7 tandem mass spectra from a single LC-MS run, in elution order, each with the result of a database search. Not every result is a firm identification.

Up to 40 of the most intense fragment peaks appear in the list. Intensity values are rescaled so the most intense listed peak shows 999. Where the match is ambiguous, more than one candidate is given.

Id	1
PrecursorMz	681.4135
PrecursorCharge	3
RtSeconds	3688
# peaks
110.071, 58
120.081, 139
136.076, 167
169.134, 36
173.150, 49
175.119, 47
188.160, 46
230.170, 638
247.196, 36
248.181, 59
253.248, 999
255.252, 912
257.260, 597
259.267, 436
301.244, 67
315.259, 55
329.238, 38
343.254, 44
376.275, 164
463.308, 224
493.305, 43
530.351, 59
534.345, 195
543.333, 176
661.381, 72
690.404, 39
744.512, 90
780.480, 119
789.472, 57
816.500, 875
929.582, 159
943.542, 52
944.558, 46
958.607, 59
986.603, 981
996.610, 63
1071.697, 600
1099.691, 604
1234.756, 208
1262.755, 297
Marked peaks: 986.60 (b5), 816.50 (b3), 230.17 (tag ion), 1099.69 (b6), 1071.70 (a6), 1262.76 (b7), 463.31 (y2), 1234.76 (a7), 534.35 (y3), 136.08 (imm Y), 376.28 (y1), 929.58 (b4), 120.08 (imm F), 780.48 (y5), 958.61 (a5), 943.54 (y6)
Leading candidate: [TMT6plex]-K[TMT6plex]NDLGLYVFASK[TMT6plex]
ID confidence: secure, 99%
Mods: a TMT 6/10/11-plex tag on the N-terminus, a TMT 6/10/11-plex tag on K1 and a TMT 6/10/11-plex tag on K12

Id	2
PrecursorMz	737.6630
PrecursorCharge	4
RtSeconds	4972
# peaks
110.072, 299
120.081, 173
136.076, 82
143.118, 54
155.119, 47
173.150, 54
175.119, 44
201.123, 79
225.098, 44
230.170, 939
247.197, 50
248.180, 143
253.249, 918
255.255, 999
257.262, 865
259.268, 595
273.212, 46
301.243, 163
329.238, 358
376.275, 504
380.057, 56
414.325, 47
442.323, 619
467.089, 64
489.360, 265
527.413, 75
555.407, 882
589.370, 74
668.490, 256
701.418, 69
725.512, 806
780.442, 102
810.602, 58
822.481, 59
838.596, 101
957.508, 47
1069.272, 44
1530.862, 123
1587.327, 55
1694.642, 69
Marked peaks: 230.17 (tag ion), 555.41 (b3), 725.51 (b5), 442.32 (b2), 376.28 (y1), 329.24 (b1), 110.07 (imm H), 489.36 (y2), 668.49 (b4), 301.24 (a1), 1530.86 (y8), 838.60 (b6), 201.12 (int(LS)), 527.41 (a3), 589.37 (y5++), 701.42 (y7++), 467.09 (int(SC[+45.9877]DD)), 822.48 (y9++), 810.60 (a6), 380.06 (int(C[+45.9877]DD)), 414.33 (a2), 225.10 (int(SH))
Leading candidate: [+229.1629]-VLLLGLSC[+45.9877]DDLESHK[+229.1629]EW[+15.9949]IK[+229.1629]
ID confidence: outside chance, 35%
Lower-ranked matches: none of these (favoured, 65%)

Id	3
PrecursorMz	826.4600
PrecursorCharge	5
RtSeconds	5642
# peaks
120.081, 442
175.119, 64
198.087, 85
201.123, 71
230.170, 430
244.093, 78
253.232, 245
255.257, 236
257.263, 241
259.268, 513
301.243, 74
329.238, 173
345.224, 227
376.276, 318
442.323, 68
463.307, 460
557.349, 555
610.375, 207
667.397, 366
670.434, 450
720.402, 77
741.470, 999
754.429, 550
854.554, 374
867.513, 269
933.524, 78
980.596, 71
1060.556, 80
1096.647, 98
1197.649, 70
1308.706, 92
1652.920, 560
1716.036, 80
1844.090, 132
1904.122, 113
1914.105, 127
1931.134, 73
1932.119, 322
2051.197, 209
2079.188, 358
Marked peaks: 741.47 (b5), 557.35 (b3), 754.43 (y5), 463.31 (y2), 670.43 (b4), 120.08 (imm F), 230.17 (tag ion), 854.55 (b6), 667.40 (y4), 376.28 (y1), 867.51 (y6), 610.38 (y3), 329.24 (b1), 1844.09 (b15), 1914.11 (b16-NH3), 1716.04 (b14), 244.09 (int(QN[Deamidated])), 301.24 (a1), 1931.13 (b16), 201.12 (int(LS)), 980.60 (y7), 442.32 (b2)
Leading candidate: [TMT6plex]-VLDLAIPVNRPGQIQSFLLSGNQN[Deamidated]QQSILSGFSK[TMT6plex]
ID confidence: outside chance, 15%
Lower-ranked matches: [TMT6plex]-VLDLAIPVNRPGQIQSFLLSGN[Deamidated]QNQQSILSGFSK[TMT6plex] (outside chance, 15%); [TMT6plex]-VLDLAIPVNRPGQIQ[Deamidated]SFLLSGNQNQQSILSGFSK[TMT6plex] (outside chance, 10%); [TMT6plex]-VLDLAIPVNRPGQLQ[Deamidated]SFLLSGNQNQQSILSGFSK[TMT6plex] (outside chance, 10%); none of these (uncertain, 50%)

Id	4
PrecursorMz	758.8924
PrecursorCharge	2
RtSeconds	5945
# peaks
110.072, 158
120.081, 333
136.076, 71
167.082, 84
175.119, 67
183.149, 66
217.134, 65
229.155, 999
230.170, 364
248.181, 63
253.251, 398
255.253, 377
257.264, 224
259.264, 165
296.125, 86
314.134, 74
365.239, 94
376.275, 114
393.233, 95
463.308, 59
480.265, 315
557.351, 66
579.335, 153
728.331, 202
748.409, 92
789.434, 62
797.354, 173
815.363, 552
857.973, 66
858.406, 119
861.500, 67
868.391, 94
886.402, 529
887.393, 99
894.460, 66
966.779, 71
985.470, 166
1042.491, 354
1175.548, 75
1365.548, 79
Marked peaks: 229.16 (y2), 815.36 (b5), 886.40 (b6), 230.17 (tag ion), 1042.49 (b8), 120.08 (imm F), 480.27 (b2), 728.33 (b4), 797.35 (b5-H2O), 985.47 (b7), 579.34 (b3), 858.41 (a6), 393.23 (b1), 868.39 (b6-H2O), 365.24 (a1), 136.08 (imm Y)
Leading candidate: [+229.1629]-YSVC[+45.9877]SAVGVFPL
ID confidence: probable, 90%
Taxon: Pisum sativum

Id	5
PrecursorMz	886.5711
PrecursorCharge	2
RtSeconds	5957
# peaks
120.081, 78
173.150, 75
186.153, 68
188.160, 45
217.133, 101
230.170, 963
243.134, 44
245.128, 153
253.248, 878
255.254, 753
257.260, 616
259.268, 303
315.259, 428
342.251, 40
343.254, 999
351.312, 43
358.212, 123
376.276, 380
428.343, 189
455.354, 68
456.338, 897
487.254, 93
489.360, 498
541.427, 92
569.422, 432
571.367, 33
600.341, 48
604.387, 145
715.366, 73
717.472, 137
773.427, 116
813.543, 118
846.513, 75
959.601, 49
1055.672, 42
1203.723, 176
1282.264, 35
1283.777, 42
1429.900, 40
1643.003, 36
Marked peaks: 343.25 (b1), 230.17 (tag ion), 456.34 (b2), 489.36 (y2), 569.42 (b3), 315.26 (a1), 376.28 (y1), 428.34 (a2), 1203.72 (y8), 245.13 (int(PF)), 604.39 (y3), 717.47 (y4), 358.21 (int(LPF)), 813.54 (b5), 217.13 (int(PF-CO)), 487.25 (int(PFLE)), 541.43 (a3), 120.08 (imm F), 846.51 (y5), 715.37 (int(PFLELD)), 959.60 (y6), 600.34 (int(PFLEL)), 243.13 (int(LE)), 1055.67 (b7), 1283.78 (b9)
Leading candidate: [TMT6plex]-LILPFLELDIK[TMT6plex]
ID confidence: favoured, 75%
Lower-ranked matches: none of these (outside chance, 25%)

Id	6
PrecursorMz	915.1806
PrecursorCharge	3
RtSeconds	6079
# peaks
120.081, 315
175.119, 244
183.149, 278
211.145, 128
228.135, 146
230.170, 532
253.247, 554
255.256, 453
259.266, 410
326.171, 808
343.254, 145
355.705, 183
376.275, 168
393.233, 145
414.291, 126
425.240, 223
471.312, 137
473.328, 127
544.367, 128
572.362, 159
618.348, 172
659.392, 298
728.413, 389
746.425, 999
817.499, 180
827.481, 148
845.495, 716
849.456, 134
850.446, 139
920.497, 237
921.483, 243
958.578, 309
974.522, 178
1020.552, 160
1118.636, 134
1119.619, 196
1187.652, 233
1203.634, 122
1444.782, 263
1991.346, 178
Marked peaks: 746.43 (b6), 326.17 (int(PLD)), 845.50 (b7), 230.17 (tag ion), 728.41 (b6-H2O), 120.08 (imm F), 958.58 (b8), 659.39 (b5), 183.15 (int(LP-CO)), 1444.78 (y13), 175.12 (y1), 921.48 (y8), 425.24 (int(PLDV)), 1119.62 (y10), 817.50 (a7), 1020.55 (y9), 572.36 (b4), 827.48 (b7-H2O), 228.14 (int(IN)), 343.25 (b1), 850.45 (y7), 471.31 (b3), 211.15 (int(LP)), 544.37 (a4), 414.29 (b2)
Leading candidate: [TMT6plex]-LAGTSSVINNLPLDVVAATFNLQ[Deamidated]R
ID confidence: uncertain, 50%
Lower-ranked matches: [TMT6plex]-LAGTSSVINNLPLDVVAATFN[Deamidated]LQR (outside chance, 30%); [TMT6plex]-LAGTSSVINN[Deamidated]LPLDVVAATFNLQR (outside chance, 5%)
Same sequence; the site is what is uncertain.

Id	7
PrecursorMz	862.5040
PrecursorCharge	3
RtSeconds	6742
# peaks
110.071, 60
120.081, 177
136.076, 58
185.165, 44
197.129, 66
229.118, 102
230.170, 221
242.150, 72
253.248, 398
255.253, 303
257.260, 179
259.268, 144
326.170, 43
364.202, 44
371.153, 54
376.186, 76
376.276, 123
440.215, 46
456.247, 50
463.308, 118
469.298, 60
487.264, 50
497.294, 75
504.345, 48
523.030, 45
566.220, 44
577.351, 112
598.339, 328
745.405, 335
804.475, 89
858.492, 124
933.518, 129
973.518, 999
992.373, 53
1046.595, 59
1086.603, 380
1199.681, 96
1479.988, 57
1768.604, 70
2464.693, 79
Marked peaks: 973.52 (b7), 1086.60 (b8), 745.41 (b5), 598.34 (b4), 230.17 (tag ion), 120.08 (imm F), 933.52 (y6), 858.49 (b6), 376.28 (y1), 463.31 (y2), 577.35 (y3), 229.12 (int(LD)), 1199.68 (b9), 804.48 (y5), 376.19 (int(FLD)), 497.29 (b3), 242.15 (int(IQ)), 469.30 (a3), 1046.60 (y7)
Leading candidate: [TMT6plex]-D[Dehydrated]GLTFLDLIVIQIENLNSK[TMT6plex]
ID confidence: probable, 85%
Lower-ranked matches: none of these (outside chance, 15%)
Mods: a TMT 6/10/11-plex tag on the N-terminus, dehydration on D1 and a TMT 6/10/11-plex tag on K19

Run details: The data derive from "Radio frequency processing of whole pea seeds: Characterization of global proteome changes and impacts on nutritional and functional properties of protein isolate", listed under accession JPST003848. Species: Lathyrus oleraceus subsp. oleraceus. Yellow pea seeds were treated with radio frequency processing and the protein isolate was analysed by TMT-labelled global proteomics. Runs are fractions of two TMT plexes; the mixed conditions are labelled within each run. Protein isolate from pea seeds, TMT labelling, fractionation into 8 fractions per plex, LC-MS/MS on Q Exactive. Conditions of this sample: material: seed protein isolate. enzyme=trypsin. Instrument for these spectra: Q Exactive.